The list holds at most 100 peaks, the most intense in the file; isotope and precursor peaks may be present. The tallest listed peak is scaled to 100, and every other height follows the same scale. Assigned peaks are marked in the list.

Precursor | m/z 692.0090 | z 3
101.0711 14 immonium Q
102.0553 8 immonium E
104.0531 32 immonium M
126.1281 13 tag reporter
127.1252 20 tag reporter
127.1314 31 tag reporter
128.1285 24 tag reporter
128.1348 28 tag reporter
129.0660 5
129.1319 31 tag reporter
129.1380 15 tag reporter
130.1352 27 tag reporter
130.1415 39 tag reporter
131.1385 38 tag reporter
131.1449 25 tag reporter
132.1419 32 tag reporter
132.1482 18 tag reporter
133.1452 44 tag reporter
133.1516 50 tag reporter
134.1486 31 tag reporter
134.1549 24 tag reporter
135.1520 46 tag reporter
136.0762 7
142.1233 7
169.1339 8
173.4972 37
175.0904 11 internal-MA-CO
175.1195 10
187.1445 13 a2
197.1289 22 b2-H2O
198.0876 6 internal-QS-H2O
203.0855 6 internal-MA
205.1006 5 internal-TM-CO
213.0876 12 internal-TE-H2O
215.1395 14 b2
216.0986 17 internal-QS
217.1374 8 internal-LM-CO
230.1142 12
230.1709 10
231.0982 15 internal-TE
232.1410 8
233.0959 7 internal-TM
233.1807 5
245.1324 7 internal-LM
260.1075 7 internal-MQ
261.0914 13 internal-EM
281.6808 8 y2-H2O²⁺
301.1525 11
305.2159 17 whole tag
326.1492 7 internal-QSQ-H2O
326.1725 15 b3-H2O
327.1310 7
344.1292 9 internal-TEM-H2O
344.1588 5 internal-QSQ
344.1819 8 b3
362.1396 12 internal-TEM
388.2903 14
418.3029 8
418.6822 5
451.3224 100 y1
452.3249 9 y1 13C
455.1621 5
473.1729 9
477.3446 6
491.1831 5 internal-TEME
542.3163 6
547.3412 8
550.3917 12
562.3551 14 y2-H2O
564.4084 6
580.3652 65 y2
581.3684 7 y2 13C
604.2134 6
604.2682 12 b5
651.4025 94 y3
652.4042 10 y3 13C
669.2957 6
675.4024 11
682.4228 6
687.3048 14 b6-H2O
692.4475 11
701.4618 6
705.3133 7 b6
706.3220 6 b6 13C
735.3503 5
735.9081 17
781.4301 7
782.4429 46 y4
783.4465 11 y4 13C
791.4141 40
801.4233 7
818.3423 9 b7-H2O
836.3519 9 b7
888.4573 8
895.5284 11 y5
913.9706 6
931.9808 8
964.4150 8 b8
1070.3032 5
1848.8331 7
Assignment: LTEMETMQSQLMAEK(tmtpro) (near certain)
Mods: a TMTpro tag on K15; Theoretical neutral mass: 2073.0117 Da; Mass error: -3.1 ppm; Bond coverage: 11 of 14; Residues whose order the peaks leave open: L1-T2, M4-E5, S9-Q10

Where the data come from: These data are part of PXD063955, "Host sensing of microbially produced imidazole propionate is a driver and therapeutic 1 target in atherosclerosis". Origin (species): Mus musculus. Protein digestion was performed with trypsin. Fragmentation: HCD; instrument: Orbitrap Fusion.